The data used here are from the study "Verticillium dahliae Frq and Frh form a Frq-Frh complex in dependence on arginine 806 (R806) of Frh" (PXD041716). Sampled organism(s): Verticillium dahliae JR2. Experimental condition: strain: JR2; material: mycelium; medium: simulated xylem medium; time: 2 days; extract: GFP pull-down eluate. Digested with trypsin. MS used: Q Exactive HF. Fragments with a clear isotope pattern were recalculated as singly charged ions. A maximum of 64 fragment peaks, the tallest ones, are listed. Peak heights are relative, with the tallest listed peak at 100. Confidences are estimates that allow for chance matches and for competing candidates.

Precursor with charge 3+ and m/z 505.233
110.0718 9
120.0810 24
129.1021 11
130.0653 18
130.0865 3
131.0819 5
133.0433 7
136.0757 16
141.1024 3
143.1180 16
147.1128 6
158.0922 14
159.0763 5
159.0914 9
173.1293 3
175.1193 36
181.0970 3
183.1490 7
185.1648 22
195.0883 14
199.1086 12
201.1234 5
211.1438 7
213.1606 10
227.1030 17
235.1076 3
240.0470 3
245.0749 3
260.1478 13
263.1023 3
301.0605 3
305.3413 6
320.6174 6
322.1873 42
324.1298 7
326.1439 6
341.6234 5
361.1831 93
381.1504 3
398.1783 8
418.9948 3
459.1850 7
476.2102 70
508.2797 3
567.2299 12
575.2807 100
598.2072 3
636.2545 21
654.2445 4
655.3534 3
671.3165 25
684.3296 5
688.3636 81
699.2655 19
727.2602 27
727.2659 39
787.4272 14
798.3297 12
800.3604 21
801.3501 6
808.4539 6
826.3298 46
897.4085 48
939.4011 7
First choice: GHEGWC[+57.0215]VLVDGER
Probability correct: 99%
Calculated mass: 1512.6780 Da; Backbone bonds with an ion: 10 of 12; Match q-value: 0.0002; Species: Verticillium dahliae; Observed mass: 1512.677 Da
Assigned peaks: 575.28: y5, 361.18: y3, 688.36: y6, 476.21: y4, 826.33: b7, 175.12: y1, 727.26: b6, 185.16: int(VL-CO), 699.27: a6, 158.09: y1-NH3, 787.43: y7, 195.09: b2, 798.33: a7, 567.23: b5, 213.16: int(VL), 159.09: immonium W, 110.07: immonium H, 133.04: immonium C(cam), 324.13: b3, 459.19: y4-NH3, 181.10: y3(2+), 381.15: b4